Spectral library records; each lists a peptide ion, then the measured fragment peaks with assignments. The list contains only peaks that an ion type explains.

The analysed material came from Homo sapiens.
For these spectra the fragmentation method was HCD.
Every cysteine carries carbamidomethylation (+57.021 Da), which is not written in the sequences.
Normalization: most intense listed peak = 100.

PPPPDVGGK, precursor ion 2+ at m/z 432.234
```
• 129.102 ... 32 y_1-H2O
• 130.086 ... 15 y_1-NH3
• 147.113 ... 15 y_1
• 167.118 ... 5 a_2
• 185.091 ... 4 PD-CO internal
• 186.124 ... 2 y_2-H2O
• 195.112 ... 14 b_2
• 204.136 ... 2 y_2
• 213.087 ... 4 PD internal
• 261.156 ... 7 y_3
• 310.138 ... 14 PPD internal
• 335.181 ... 47 y_7²⁺
• 360.226 ... 26 y_4
• 374.708 ... 3 y_8-H2O²⁺
• 383.709 ... 50 y_8²⁺
• 407.193 ... 4 PPPD internal
• 504.247 ... 4 b_5
• 572.305 ... 39 y_6
• 651.346 ... 6 y_7-H2O
• 669.355 ... 100 y_7
• 766.410 ... 23 y_8
```
Confidence: 99%

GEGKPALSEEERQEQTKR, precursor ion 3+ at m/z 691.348
```
• 102.055 ... 1 Imm-E
• 129.111 ... 1 Imm-R
• 141.101 ... 1 PA-CO internal
• 159.076 ... 3 a_2
• 169.096 ... 5 PA internal
• 175.118 ... 10 y_1
• 186.123 ... 39 GK internal
• 187.070 ... 5 b_2
• 244.091 ... 1 b_3
• 315.166 ... 1 EGK internal
• 354.176 ... 9 b_4-H2O
• 372.186 ... 2 b_4
• 532.319 ... 2 y_4
• 537.780 ... 5 y_8²⁺
• 629.322 ... 3 y_16³⁺
• 685.677 ... 1 precursor-NH3³⁺
• 710.342 ... 5 y_11²⁺
• 766.883 ... 3 y_12²⁺
• 802.406 ... 5 y_13²⁺
• 842.417 ... 7 y_14-NH3²⁺
• 850.927 ... 100 y_14²⁺
• 943.486 ... 5 y_16²⁺
```
Confidence: 99%

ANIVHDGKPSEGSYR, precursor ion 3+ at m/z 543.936
```
• 158.092 ... 8 a_2
• 159.076 ... 6 EG-CO internal
• 169.061 ... 14 b_2-NH3
• 173.056 ... 6 DG internal
• 175.119 ... 23 y_1
• 186.087 ... 68 b_2
• 186.124 ... 14 GK internal
• 187.072 ... 6 EG internal
• 200.139 ... 13 NI-CO internal
• 209.140 ... 6 VH-CO internal
• 228.135 ... 5 NI internal
• 237.134 ... 17 VH internal
• 253.093 ... 47 HD internal
• 271.176 ... 6 a_3
• 299.171 ... 25 b_3
• 352.161 ... 8 VHD internal
• 398.185 ... 26 y_7²⁺
• 438.209 ... 22 HDGK internal
• 444.549 ... 8 y_12³⁺
• 482.236 ... 27 y_4
• 548.256 ... 8 y_10²⁺
• 607.779 ... 7 y_11-H2O²⁺
• 611.277 ... 21 y_5
• 616.786 ... 52 y_11²⁺
• 666.320 ... 17 y_12²⁺
• 698.310 ... 39 y_6
• 722.862 ... 7 y_13²⁺
• 777.353 ... 7 y_7-H2O
• 795.363 ... 100 y_7
• 980.479 ... 34 y_9
• 1095.505 ... 28 y_10
```
Confidence: 99%

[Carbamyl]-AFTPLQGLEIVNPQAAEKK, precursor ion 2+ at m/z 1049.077
```
• 120.081 ... 44 Imm-F
• 129.102 ... 27 y_1-H2O
• 183.149 ... 27 PL-CO internal
• 211.144 ... 23 PL internal
• 221.128 ... 14 FT-CO internal
• 226.118 ... 9 PQ internal
• 249.123 ... 8 FT internal
• 275.208 ... 13 y_2
• 297.156 ... 10 PQA internal
• 299.171 ... 7 LQG internal
• 335.171 ... 8 a_3
• 339.202 ... 68 PLQ internal
• 345.155 ... 28 b_3-H2O
• 363.166 ... 27 b_3
• 368.192 ... 8 PQAA internal
• 396.223 ... 21 PLQG internal
• 428.214 ... 6 QGLE internal
• 440.249 ... 8 TPLQ internal
• 442.208 ... 11 b_4-H2O
• 475.287 ... 20 y_4
• 497.235 ... 16 PQAAE internal
• 509.308 ... 13 PLQGL internal
• 546.324 ... 16 y_5
• 625.329 ... 15 PQAAEK internal
• 638.350 ... 28 PLQGLE internal
• 753.919 ... 9 y_14-H2O²⁺
• 754.409 ... 11 y_7-NH3
• 758.386 ... 8 b_7
• 771.435 ... 100 y_7
• 859.479 ... 6 y_16-NH3²⁺
• 867.990 ... 28 y_16²⁺
• 885.478 ... 62 y_8
• 984.547 ... 43 y_9
• 1097.630 ... 32 y_10
• 1226.673 ... 47 y_11
• 1339.760 ... 15 y_12
• 1379.749 ... 7 y_13-NH3
• 1396.777 ... 78 y_13
• 1507.812 ... 19 y_14-NH3
• 1524.837 ... 22 y_14
• 1637.917 ... 11 y_15
• 1717.946 ... 6 y_16-NH3
• 1734.972 ... 55 y_16
```
Confidence: 99%

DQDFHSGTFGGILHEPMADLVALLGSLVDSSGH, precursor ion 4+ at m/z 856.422
```
• 110.072 ... 10 Imm-H
• 156.078 ... 20 y_1
• 213.100 ... 15 y_2
• 240.136 ... 4 LGS-H2O internal
• 258.146 ... 3 LGS internal
• 300.132 ... 11 y_3
• 359.122 ... 3 b_3
• 369.155 ... 3 y_4-H2O
• 387.165 ... 21 y_4
• 415.167 ... 7 PMAD internal
• 484.182 ... 4 y_5-H2O
• 502.193 ... 29 y_5
• 528.255 ... 3 PMADL internal
• 583.253 ... 4 y_6-H2O
• 601.262 ... 39 y_6
• 643.251 ... 6 b_5
• 685.971 ... 11 b_19³⁺
• 714.346 ... 11 y_7
• 723.668 ... 4 b_20³⁺
• 730.282 ... 4 b_6
• 756.690 ... 4 b_21³⁺
• 756.854 ... 3 b_14²⁺
• 780.371 ... 2 b_22³⁺
• 780.704 ... 4 b_22³⁺+i
• 801.379 ... 20 y_8
• 821.375 ... 10 b_15²⁺
• 840.389 ... 10 y_9-H2O
• 858.401 ... 87 y_9
• 888.354 ... 3 b_8
• 935.425 ... 7 b_17²⁺
• 953.471 ... 4 y_10-H2O
• 970.941 ... 7 b_18²⁺
• 971.477 ... 28 y_10
• 1019.453 ... 3 b_19-H2O²⁺
• 1019.955 ... 6 b_19-H2O²⁺+i
• 1028.456 ... 100 b_19²⁺
• 1076.493 ... 5 b_20-NH3²⁺
• 1084.573 ... 7 y_11
• 1084.998 ... 75 b_20²⁺
• 1134.531 ... 20 b_21²⁺
• 1155.613 ... 6 y_12
• 1161.544 ... 4 b_22-NH3²⁺
• 1170.052 ... 42 b_22²⁺
• 1262.554 ... 4 b_12
• 1375.626 ... 4 b_13
• 1512.696 ... 3 b_14
• 1641.741 ... 6 b_15
• 1642.739 ... 7 b_15+i
```
Confidence: 99%

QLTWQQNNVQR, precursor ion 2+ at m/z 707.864
```
• 159.092 ... 48 Imm-W
• 175.119 ... 24 y_1
• 214.155 ... 54 a_2
• 224.139 ... 20 b_2-H2O
• 225.123 ... 12 b_2-NH3
• 242.150 ... 29 b_2
• 260.139 ... 20 TW-CO internal
• 286.151 ... 8 y_2-NH3
• 288.134 ... 13 TW internal
• 303.177 ... 20 y_2
• 315.146 ... 8 WQ internal
• 325.187 ... 18 b_3-H2O
• 326.171 ... 12 b_3-NH3
• 343.198 ... 17 b_3
• 402.245 ... 11 y_3
• 416.193 ... 5 TWQ internal
• 499.262 ... 4 y_4-NH3
• 512.249 ... 5 b_4-NH3
• 516.289 ... 12 y_4
• 613.305 ... 7 y_5-NH3
• 630.332 ... 33 y_5
• 698.857 ... 27 precursor-H2O²⁺
• 741.365 ... 13 y_6-NH3
• 758.390 ... 69 y_6
• 869.423 ... 31 y_7-NH3
• 886.449 ... 70 y_7
• 1055.503 ... 7 y_8-NH3
• 1072.528 ... 63 y_8
• 1156.548 ... 7 y_9-NH3
• 1173.576 ... 100 y_9
• 1286.655 ... 9 y_10
```
Confidence: 99%